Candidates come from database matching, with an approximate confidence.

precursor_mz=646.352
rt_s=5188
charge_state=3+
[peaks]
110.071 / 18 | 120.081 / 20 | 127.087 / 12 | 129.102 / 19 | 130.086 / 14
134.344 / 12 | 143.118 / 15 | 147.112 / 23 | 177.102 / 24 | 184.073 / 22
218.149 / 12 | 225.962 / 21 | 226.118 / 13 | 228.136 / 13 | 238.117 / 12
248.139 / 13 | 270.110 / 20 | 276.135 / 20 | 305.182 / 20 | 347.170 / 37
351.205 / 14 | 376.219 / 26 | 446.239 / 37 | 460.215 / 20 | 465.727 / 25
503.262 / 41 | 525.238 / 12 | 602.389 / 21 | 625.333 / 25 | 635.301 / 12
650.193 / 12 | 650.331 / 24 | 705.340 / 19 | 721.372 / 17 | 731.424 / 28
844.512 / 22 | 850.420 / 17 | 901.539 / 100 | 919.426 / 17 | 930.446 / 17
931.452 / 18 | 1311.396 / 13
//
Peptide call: [Carbamidomethyl]-FAAVGFAESVGLELLATGK
Conf.: 0.75
Next best: another sequence or form 0.25
Interpreted peaks: 120.081 immonium F, 129.102 y1-H2O, 130.086 y1-NH3, 147.112 y1, 177.102 a1, 228.136 internal-AVG, 248.139 a2, 276.135 b2, 305.182 y3, 347.170 b3, 376.219 y4, 446.239 b4, 503.262 b5, 602.389 y6, 650.331 b6, 721.372 b7, 731.424 y7, 844.512 y8, 850.420 b8, 901.539 y9, 919.426 b9-H2O

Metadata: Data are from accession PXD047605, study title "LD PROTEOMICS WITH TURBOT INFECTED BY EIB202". Source organism: Scophthalmus maximus. Experimental condition: material: liver lipid droplets; time: 48 hours post-injection; treatment: PBS injection (control). Enzymatic digestion was performed using trypsin. Spectra from Q Exactive HF, fragmentation method HCD.